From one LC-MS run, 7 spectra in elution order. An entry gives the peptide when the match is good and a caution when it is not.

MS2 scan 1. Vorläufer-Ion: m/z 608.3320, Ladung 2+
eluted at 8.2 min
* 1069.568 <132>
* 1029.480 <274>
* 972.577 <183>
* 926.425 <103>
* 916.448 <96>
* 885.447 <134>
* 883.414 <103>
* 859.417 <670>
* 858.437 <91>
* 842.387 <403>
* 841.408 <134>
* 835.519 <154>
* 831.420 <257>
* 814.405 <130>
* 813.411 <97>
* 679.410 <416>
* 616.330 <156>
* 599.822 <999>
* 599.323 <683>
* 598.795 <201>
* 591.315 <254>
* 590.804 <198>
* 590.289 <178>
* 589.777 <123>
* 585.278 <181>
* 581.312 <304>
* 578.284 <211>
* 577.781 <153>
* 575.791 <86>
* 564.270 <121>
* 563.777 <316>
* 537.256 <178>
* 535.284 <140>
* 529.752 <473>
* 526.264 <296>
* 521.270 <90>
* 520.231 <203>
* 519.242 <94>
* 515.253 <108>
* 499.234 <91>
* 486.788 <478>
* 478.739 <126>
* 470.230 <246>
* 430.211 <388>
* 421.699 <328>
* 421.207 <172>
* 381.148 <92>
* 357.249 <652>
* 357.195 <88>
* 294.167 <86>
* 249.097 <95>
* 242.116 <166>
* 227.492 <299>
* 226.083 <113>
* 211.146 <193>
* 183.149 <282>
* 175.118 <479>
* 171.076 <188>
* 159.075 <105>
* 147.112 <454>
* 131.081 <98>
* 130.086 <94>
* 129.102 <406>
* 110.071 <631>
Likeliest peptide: QN(deam)HRPPQPLK
Probability correct: 0.85
Not ruled out: Q(deam)NHRPPQPLK [0.10]
Same sequence; the site is what is uncertain.
Matched intensity: 61%
Peak annotations for the leading candidate:
* 1069.568 <132> [b9]
* 1029.480 <274> [?]
* 972.577 <183> [y8]
* 926.425 <103> [?]
* 916.448 <96> [?]
* 885.447 <134> [?]
* 883.414 <103> [?]
* 859.417 <670> [b7]
* 858.437 <91> [?]
* 842.387 <403> [b7-17]
* 841.408 <134> [b7-18]
* 835.519 <154> [y7]
* 831.420 <257> [a7]
* 814.405 <130> [?]
* 813.411 <97> [?]
* 679.410 <416> [y6]
* 616.330 <156> [?]
* 599.822 <999> [parent-17^2]
* 599.323 <683> [parent-18^2]
* 598.795 <201> [?]
* 591.315 <254> [?]
* 590.804 <198> [?]
* 590.289 <178> [?]
* 589.777 <123> [?]
* 585.278 <181> [?]
* 581.312 <304> [?]
* 578.284 <211> [?]
* 577.781 <153> [?]
* 575.791 <86> [?]
* 564.270 <121> [?]
* 563.777 <316> [?]
* 537.256 <178> [b4]
* 535.284 <140> [b9^2]
* 529.752 <473> [?]
* 526.264 <296> [?]
* 521.270 <90> [?]
* 520.231 <203> [b4-17]
* 519.242 <94> [b4-18]
* 515.253 <108> [?]
* 499.234 <91> [?]
* 486.788 <478> [y8^2]
* 478.739 <126> [b8^2]
* 470.230 <246> [b8-17^2]
* 430.211 <388> [b7^2]
* 421.699 <328> [b7-17^2]
* 421.207 <172> [b7-18^2]
* 381.148 <92> [b3]
* 357.249 <652> [y3]
* 357.195 <88> [?]
* 294.167 <86> [internal-HR]
* 249.097 <95> [?]
* 242.116 <166> [?]
* 227.492 <299> [?]
* 226.083 <113> [b2-18]
* 211.146 <193> [internal-PL]
* 183.149 <282> [internal-PL-28]
* 175.118 <479> [?]
* 171.076 <188> [?]
* 159.075 <105> [?]
* 147.112 <454> [y1]
* 131.081 <98> [?]
* 130.086 <94> [y1-17]
* 129.102 <406> [y1-18]
* 110.071 <631> [H immonium]

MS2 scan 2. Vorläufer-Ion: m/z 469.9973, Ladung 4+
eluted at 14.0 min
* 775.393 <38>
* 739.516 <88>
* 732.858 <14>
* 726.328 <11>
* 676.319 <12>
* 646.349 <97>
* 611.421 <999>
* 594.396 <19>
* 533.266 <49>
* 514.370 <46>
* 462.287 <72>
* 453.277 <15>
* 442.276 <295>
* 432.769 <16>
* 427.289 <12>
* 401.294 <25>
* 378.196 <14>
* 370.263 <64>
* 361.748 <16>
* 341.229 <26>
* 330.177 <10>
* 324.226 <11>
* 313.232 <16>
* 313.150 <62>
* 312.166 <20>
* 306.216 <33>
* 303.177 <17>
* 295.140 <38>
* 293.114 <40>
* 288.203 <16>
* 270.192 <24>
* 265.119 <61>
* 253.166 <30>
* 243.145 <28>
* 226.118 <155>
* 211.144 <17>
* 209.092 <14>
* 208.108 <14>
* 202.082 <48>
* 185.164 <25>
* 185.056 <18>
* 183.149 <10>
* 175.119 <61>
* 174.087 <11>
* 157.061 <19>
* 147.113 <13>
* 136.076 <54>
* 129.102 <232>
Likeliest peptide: LVAQIQQERPPC(cam)HSGR as its M+1 isotope
Probability correct: 0.50
Peak annotations:
* 775.393 <38> [?]
* 739.516 <88> [?]
* 732.858 <14> [y12^2]
* 726.328 <11> [?]
* 676.319 <12> [y11^2]
* 646.349 <97> [?]
* 611.421 <999> [?]
* 594.396 <19> [?]
* 533.266 <49> [?]
* 514.370 <46> [?]
* 462.287 <72> [?]
* 453.277 <15> [?]
* 442.276 <295> [?]
* 432.769 <16> [?]
* 427.289 <12> [?]
* 401.294 <25> [?]
* 378.196 <14> [?]
* 370.263 <64> [?]
* 361.748 <16> [?]
* 341.229 <26> [?]
* 330.177 <10> [?]
* 324.226 <11> [?]
* 313.232 <16> [?]
* 313.150 <62> [?]
* 312.166 <20> [?]
* 306.216 <33> [?]
* 303.177 <17> [?]
* 295.140 <38> [?]
* 293.114 <40> [?]
* 288.203 <16> [?]
* 270.192 <24> [?]
* 265.119 <61> [?]
* 253.166 <30> [?]
* 243.145 <28> [?]
* 226.118 <155> [?]
* 211.144 <17> [?]
* 209.092 <14> [?]
* 208.108 <14> [?]
* 202.082 <48> [?]
* 185.164 <25> [a2]
* 185.056 <18> [?]
* 183.149 <10> [?]
* 175.119 <61> [y1]
* 174.087 <11> [?]
* 157.061 <19> [?]
* 147.113 <13> [?]
* 136.076 <54> [?]
* 129.102 <232> [?]

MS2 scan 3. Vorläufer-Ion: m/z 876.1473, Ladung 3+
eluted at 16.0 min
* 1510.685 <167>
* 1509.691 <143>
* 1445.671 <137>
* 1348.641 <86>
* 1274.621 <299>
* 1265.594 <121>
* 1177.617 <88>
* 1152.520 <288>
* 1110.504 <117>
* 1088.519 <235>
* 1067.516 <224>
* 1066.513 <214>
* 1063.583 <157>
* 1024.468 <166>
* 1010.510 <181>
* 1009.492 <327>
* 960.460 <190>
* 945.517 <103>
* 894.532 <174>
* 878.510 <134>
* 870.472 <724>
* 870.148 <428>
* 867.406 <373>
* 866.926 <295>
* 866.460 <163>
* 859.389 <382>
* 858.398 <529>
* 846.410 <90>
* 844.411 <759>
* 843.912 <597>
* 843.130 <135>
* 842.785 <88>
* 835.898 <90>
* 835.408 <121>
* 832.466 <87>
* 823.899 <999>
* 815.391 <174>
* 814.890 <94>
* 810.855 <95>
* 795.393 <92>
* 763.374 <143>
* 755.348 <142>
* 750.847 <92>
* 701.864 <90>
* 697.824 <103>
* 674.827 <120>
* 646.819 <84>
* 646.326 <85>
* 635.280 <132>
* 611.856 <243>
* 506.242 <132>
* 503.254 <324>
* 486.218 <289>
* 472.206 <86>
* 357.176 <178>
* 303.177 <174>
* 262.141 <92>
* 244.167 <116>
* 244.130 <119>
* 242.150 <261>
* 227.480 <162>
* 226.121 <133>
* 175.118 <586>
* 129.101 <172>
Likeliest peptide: VPASQPRPESKPESQIPLQRPQR as its M+1 isotope
Probability correct: 0.85
Matched intensity: 16%
Peak annotations:
* 1510.685 <167> [?]
* 1509.691 <143> [?]
* 1445.671 <137> [?]
* 1348.641 <86> [?]
* 1274.621 <299> [?]
* 1265.594 <121> [?]
* 1177.617 <88> [b11]
* 1152.520 <288> [?]
* 1110.504 <117> [?]
* 1088.519 <235> [?]
* 1067.516 <224> [?]
* 1066.513 <214> [?]
* 1063.583 <157> [y18-17^2]
* 1024.468 <166> [?]
* 1010.510 <181> [?]
* 1009.492 <327> [?]
* 960.460 <190> [?]
* 945.517 <103> [y16^2]
* 894.532 <174> [y7]
* 878.510 <134> [?]
* 870.472 <724> [?]
* 870.148 <428> [parent-17^3]
* 867.406 <373> [?]
* 866.926 <295> [?]
* 866.460 <163> [b16^2]
* 859.389 <382> [?]
* 858.398 <529> [?]
* 846.410 <90> [?]
* 844.411 <759> [?]
* 843.912 <597> [?]
* 843.130 <135> [?]
* 842.785 <88> [y22^3]
* 835.898 <90> [?]
* 835.408 <121> [?]
* 832.466 <87> [y14^2]
* 823.899 <999> [?]
* 815.391 <174> [?]
* 814.890 <94> [?]
* 810.855 <95> [?]
* 795.393 <92> [?]
* 763.374 <143> [?]
* 755.348 <142> [?]
* 750.847 <92> [?]
* 701.864 <90> [?]
* 697.824 <103> [?]
* 674.827 <120> [?]
* 646.819 <84> [?]
* 646.326 <85> [?]
* 635.280 <132> [?]
* 611.856 <243> [y10^2]
* 506.242 <132> [?]
* 503.254 <324> [?]
* 486.218 <289> [?]
* 472.206 <86> [?]
* 357.176 <178> [?]
* 303.177 <174> [y2]
* 262.141 <92> [?]
* 244.167 <116> [?]
* 244.130 <119> [?]
* 242.150 <261> [?]
* 227.480 <162> [?]
* 226.121 <133> [?]
* 175.118 <586> [y1]
* 129.101 <172> [?]

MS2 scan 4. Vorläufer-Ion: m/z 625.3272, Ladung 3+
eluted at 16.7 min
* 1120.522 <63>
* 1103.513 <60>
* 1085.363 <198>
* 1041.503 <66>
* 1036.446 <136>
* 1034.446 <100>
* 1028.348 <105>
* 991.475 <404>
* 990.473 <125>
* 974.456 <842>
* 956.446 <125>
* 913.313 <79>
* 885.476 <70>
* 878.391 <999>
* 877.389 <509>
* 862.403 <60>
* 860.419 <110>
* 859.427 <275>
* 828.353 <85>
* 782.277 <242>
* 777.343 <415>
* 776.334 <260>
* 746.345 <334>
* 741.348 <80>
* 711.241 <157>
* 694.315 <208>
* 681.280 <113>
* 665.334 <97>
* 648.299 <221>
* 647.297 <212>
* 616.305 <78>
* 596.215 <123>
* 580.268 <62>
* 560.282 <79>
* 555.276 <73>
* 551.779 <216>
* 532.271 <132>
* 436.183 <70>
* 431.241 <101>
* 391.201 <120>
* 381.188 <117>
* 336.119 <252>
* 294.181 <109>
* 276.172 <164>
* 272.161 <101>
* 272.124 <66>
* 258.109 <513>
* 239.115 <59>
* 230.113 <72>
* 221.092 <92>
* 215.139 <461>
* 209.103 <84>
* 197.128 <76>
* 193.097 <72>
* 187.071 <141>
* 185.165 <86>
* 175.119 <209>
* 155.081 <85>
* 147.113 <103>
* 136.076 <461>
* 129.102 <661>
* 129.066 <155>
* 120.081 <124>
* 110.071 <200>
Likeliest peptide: EWHMPFKRPSYPAVK as its M+1 isotope
Probability correct: 0.35
Peak annotations:
* 1120.522 <63> [?]
* 1103.513 <60> [?]
* 1085.363 <198> [?]
* 1041.503 <66> [?]
* 1036.446 <136> [?]
* 1034.446 <100> [?]
* 1028.348 <105> [?]
* 991.475 <404> [?]
* 990.473 <125> [?]
* 974.456 <842> [?]
* 956.446 <125> [b7]
* 913.313 <79> [?]
* 885.476 <70> [?]
* 878.391 <999> [?]
* 877.389 <509> [?]
* 862.403 <60> [?]
* 860.419 <110> [?]
* 859.427 <275> [?]
* 828.353 <85> [b6]
* 782.277 <242> [?]
* 777.343 <415> [?]
* 776.334 <260> [?]
* 746.345 <334> [?]
* 741.348 <80> [?]
* 711.241 <157> [?]
* 694.315 <208> [?]
* 681.280 <113> [b5]
* 665.334 <97> [?]
* 648.299 <221> [?]
* 647.297 <212> [?]
* 616.305 <78> [?]
* 596.215 <123> [?]
* 580.268 <62> [?]
* 560.282 <79> [?]
* 555.276 <73> [?]
* 551.779 <216> [?]
* 532.271 <132> [?]
* 436.183 <70> [?]
* 431.241 <101> [?]
* 391.201 <120> [?]
* 381.188 <117> [?]
* 336.119 <252> [?]
* 294.181 <109> [?]
* 276.172 <164> [?]
* 272.161 <101> [?]
* 272.124 <66> [?]
* 258.109 <513> [?]
* 239.115 <59> [?]
* 230.113 <72> [?]
* 221.092 <92> [?]
* 215.139 <461> [?]
* 209.103 <84> [?]
* 197.128 <76> [?]
* 193.097 <72> [?]
* 187.071 <141> [?]
* 185.165 <86> [?]
* 175.119 <209> [?]
* 155.081 <85> [?]
* 147.113 <103> [y1]
* 136.076 <461> [Y immonium]
* 129.102 <661> [y1-18]
* 129.066 <155> [?]
* 120.081 <124> [F immonium]
* 110.071 <200> [H immonium]

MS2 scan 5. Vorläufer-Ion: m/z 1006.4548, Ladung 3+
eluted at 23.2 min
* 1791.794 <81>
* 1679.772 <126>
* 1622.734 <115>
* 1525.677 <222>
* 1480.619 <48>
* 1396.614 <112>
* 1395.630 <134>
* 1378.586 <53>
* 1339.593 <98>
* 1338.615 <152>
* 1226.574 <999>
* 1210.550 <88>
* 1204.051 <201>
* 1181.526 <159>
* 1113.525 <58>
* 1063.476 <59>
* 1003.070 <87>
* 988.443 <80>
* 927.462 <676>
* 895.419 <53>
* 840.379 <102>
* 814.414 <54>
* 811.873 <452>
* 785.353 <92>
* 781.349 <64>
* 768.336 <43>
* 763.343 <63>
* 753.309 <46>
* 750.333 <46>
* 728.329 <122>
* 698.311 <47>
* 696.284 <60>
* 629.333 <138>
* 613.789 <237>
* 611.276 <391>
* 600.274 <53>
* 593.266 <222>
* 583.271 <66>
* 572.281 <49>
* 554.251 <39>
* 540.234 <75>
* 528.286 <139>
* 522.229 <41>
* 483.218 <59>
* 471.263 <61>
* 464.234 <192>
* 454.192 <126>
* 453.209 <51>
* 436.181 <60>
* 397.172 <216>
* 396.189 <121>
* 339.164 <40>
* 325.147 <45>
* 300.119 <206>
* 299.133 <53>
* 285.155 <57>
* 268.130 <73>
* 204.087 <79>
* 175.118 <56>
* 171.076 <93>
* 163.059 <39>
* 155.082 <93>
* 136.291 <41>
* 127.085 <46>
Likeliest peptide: GPP(ox)GASGAP(ox)GPQGFQGPP(ox)GEP(ox)GEP(ox)GQTGPAGAR
Probability correct: 0.70
Not ruled out: GP(ox)PGASGAP(ox)GPQGFQGPP(ox)GEP(ox)GEP(ox)GQTGPAGAR [0.05]
Same sequence; the site is what is uncertain.
Peak annotations for the leading candidate:
* 1791.794 <81> [b20]
* 1679.772 <126> [y18]
* 1622.734 <115> [y17]
* 1525.677 <222> [y16]
* 1480.619 <48> [?]
* 1396.614 <112> [?]
* 1395.630 <134> [b16]
* 1378.586 <53> [b16-17]
* 1339.593 <98> [?]
* 1338.615 <152> [b15]
* 1226.574 <999> [y13]
* 1210.550 <88> [b14]
* 1204.051 <201> [y25^2]
* 1181.526 <159> [?]
* 1113.525 <58> [y12]
* 1063.476 <59> [b13]
* 1003.070 <87> [?]
* 988.443 <80> [b12-18]
* 927.462 <676> [y10]
* 895.419 <53> [y19-18^2]
* 840.379 <102> [y18^2]
* 814.414 <54> [y9]
* 811.873 <452> [y17^2]
* 785.353 <92> [?]
* 781.349 <64> [b10]
* 768.336 <43> [?]
* 763.343 <63> [y16^2]
* 753.309 <46> [?]
* 750.333 <46> [?]
* 728.329 <122> [?]
* 698.311 <47> [y15-17^2]
* 696.284 <60> [?]
* 629.333 <138> [y7]
* 613.789 <237> [y13^2]
* 611.276 <391> [b8]
* 600.274 <53> [internal-P(ox)GPQGF]
* 593.266 <222> [b8-18]
* 583.271 <66> [?]
* 572.281 <49> [?]
* 554.251 <39> [internal-P(ox)GQTGP]
* 540.234 <75> [b7]
* 528.286 <139> [y6]
* 522.229 <41> [b7-18]
* 483.218 <59> [b6]
* 471.263 <61> [y5]
* 464.234 <192> [y10^2]
* 454.192 <126> [?]
* 453.209 <51> [internal-P(ox)GPQG]
* 436.181 <60> [?]
* 397.172 <216> [internal-PP(ox)GE]
* 396.189 <121> [b5]
* 339.164 <40> [internal-PP(ox)GA]
* 325.147 <45> [b4]
* 300.119 <206> [internal-P(ox)GE]
* 299.133 <53> [internal-P(ox)GQ]
* 285.155 <57> [?]
* 268.130 <73> [b3]
* 204.087 <79> [?]
* 175.118 <56> [y1]
* 171.076 <93> [internal-P(ox)G]
* 163.059 <39> [?]
* 155.082 <93> [b2]
* 136.291 <41> [?]
* 127.085 <46> [a2]

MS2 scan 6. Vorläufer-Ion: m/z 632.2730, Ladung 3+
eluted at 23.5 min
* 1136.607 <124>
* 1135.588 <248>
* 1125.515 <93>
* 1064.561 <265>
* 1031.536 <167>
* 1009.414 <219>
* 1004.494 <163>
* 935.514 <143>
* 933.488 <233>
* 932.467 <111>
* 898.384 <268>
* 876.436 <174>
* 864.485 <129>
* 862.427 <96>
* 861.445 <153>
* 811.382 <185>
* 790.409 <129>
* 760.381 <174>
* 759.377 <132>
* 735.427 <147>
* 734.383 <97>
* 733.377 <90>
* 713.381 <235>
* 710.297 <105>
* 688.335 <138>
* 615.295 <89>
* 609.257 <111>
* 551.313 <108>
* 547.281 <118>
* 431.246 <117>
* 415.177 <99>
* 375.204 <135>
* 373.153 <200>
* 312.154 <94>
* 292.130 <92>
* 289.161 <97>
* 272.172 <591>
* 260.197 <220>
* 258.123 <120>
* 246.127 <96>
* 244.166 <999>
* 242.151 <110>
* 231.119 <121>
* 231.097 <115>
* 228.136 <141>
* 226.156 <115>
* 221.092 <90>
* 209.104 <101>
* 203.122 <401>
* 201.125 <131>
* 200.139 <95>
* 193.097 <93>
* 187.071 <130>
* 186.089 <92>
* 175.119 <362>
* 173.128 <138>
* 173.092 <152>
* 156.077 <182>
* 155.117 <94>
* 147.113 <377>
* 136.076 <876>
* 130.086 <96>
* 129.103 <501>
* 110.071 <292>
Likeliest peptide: YGDGEFTVQSTTGHC(cam)VH
Probability correct: 0.90
Matched intensity: 20%
Peak annotations:
* 1136.607 <124> [?]
* 1135.588 <248> [?]
* 1125.515 <93> [y10]
* 1064.561 <265> [?]
* 1031.536 <167> [?]
* 1009.414 <219> [y9-17]
* 1004.494 <163> [?]
* 935.514 <143> [?]
* 933.488 <233> [?]
* 932.467 <111> [?]
* 898.384 <268> [y8]
* 876.436 <174> [?]
* 864.485 <129> [?]
* 862.427 <96> [?]
* 861.445 <153> [?]
* 811.382 <185> [?]
* 790.409 <129> [?]
* 760.381 <174> [?]
* 759.377 <132> [?]
* 735.427 <147> [?]
* 734.383 <97> [?]
* 733.377 <90> [?]
* 713.381 <235> [?]
* 710.297 <105> [y6]
* 688.335 <138> [?]
* 615.295 <89> [?]
* 609.257 <111> [y5]
* 551.313 <108> [?]
* 547.281 <118> [?]
* 431.246 <117> [?]
* 415.177 <99> [y3]
* 375.204 <135> [?]
* 373.153 <200> [?]
* 312.154 <94> [?]
* 292.130 <92> [?]
* 289.161 <97> [?]
* 272.172 <591> [?]
* 260.197 <220> [?]
* 258.123 <120> [?]
* 246.127 <96> [?]
* 244.166 <999> [?]
* 242.151 <110> [?]
* 231.119 <121> [?]
* 231.097 <115> [?]
* 228.136 <141> [?]
* 226.156 <115> [?]
* 221.092 <90> [b2]
* 209.104 <101> [?]
* 203.122 <401> [?]
* 201.125 <131> [?]
* 200.139 <95> [?]
* 193.097 <93> [a2]
* 187.071 <130> [?]
* 186.089 <92> [?]
* 175.119 <362> [?]
* 173.128 <138> [?]
* 173.092 <152> [?]
* 156.077 <182> [y1]
* 155.117 <94> [?]
* 147.113 <377> [?]
* 136.076 <876> [Y immonium]
* 130.086 <96> [?]
* 129.103 <501> [?]
* 110.071 <292> [H immonium]

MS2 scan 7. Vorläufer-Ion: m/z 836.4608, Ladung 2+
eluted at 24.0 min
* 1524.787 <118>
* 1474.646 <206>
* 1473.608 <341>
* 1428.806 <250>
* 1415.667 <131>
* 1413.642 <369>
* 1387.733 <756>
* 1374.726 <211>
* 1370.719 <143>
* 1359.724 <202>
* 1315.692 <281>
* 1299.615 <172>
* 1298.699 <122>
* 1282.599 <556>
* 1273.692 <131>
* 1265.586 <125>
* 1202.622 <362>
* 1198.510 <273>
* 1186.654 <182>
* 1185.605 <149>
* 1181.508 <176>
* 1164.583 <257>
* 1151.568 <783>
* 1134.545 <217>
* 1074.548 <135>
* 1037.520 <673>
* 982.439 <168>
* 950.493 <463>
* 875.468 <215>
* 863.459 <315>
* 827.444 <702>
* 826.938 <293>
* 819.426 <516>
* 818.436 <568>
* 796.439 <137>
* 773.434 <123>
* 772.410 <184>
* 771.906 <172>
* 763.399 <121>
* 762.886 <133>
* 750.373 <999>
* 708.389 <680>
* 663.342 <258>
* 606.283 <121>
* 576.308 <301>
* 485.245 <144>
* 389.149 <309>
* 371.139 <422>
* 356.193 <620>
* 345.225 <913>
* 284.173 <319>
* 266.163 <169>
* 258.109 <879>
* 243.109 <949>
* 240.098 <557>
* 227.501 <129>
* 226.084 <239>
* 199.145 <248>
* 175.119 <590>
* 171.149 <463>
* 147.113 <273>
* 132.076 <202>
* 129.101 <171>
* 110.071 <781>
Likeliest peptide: NQLLSYRPTISNHK as its M+1 isotope
Probability correct: 0.90
Matched intensity: 34%
Peak annotations:
* 1524.787 <118> [b13]
* 1474.646 <206> [?]
* 1473.608 <341> [?]
* 1428.806 <250> [y12]
* 1415.667 <131> [?]
* 1413.642 <369> [?]
* 1387.733 <756> [b12]
* 1374.726 <211> [?]
* 1370.719 <143> [b12-17]
* 1359.724 <202> [?]
* 1315.692 <281> [y11]
* 1299.615 <172> [?]
* 1298.699 <122> [y11-17]
* 1282.599 <556> [?]
* 1273.692 <131> [b11]
* 1265.586 <125> [?]
* 1202.622 <362> [y10]
* 1198.510 <273> [?]
* 1186.654 <182> [b10]
* 1185.605 <149> [y10-17]
* 1181.508 <176> [?]
* 1164.583 <257> [?]
* 1151.568 <783> [?]
* 1134.545 <217> [?]
* 1074.548 <135> [?]
* 1037.520 <673> [?]
* 982.439 <168> [?]
* 950.493 <463> [?]
* 875.468 <215> [b7]
* 863.459 <315> [?]
* 827.444 <702> [parent-17^2]
* 826.938 <293> [parent-18^2]
* 819.426 <516> [?]
* 818.436 <568> [?]
* 796.439 <137> [y7]
* 773.434 <123> [?]
* 772.410 <184> [?]
* 771.906 <172> [?]
* 763.399 <121> [?]
* 762.886 <133> [b13^2]
* 750.373 <999> [?]
* 708.389 <680> [?]
* 663.342 <258> [?]
* 606.283 <121> [?]
* 576.308 <301> [?]
* 485.245 <144> [y4]
* 389.149 <309> [?]
* 371.139 <422> [?]
* 356.193 <620> [b3]
* 345.225 <913> [?]
* 284.173 <319> [y2]
* 266.163 <169> [y2-18]
* 258.109 <879> [?]
* 243.109 <949> [b2]
* 240.098 <557> [?]
* 227.501 <129> [?]
* 226.084 <239> [b2-17]
* 199.145 <248> [?]
* 175.119 <590> [?]
* 171.149 <463> [?]
* 147.113 <273> [y1]
* 132.076 <202> [?]
* 129.101 <171> [y1-18]
* 110.071 <781> [H immonium]

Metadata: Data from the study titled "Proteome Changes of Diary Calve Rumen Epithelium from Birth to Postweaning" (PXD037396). Taxonomy: Bos taurus. The study follows how the rumen epithelium of dairy calves changes in protein make-up from birth to after weaning. Male Holstein calves were sampled at day 0, 30, 60 and 90 of age, five per age. Their rumen epithelium was profiled by label-free shotgun proteomics. Conditions of this sample: strain: Holstein; material: rumen epithelium. Digestion was done with trypsin. The peptide ions were fragmented by HCD; the mass spectrometer was Q Exactive HF.